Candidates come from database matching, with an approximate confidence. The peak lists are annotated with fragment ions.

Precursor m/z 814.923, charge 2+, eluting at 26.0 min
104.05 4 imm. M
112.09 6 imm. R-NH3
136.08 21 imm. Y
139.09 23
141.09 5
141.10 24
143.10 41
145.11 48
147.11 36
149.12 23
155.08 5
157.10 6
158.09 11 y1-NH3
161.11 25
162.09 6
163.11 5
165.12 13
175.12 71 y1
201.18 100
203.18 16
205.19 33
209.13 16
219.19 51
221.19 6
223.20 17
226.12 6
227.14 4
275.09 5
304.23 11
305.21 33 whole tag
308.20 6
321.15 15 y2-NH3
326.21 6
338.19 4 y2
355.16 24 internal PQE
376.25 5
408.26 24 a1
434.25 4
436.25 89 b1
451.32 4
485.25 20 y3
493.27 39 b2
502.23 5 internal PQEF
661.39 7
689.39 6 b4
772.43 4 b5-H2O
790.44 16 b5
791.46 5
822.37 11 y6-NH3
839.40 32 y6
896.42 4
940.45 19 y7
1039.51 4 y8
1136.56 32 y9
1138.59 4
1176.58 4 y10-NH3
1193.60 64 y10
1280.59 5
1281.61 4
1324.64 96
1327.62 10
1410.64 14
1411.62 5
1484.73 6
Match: [iTRAQ8plex]-MGPVTPQEFYR (high, 99%)
Bond coverage: 8 of 10; Protein's organism: Acanthochromis polyacanthus; Order not fixed by the main ion series: P6-E8

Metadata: The sample is from Acanthochromis polyacanthus. Whole brain proteins from AllPrep flow-through, acetone precipitated, urea lysis, trypsin digestion, Sep-Pak desalting, iTRAQ 8-plex labelling of pooled samples, SCX fractionation into 15 fractions, nanoLC-MS/MS on Q Exactive HF, positive mode, top-10 HCD, three technical replicates. The protease here was trypsin. Mass spectrometer: Q Exactive HF.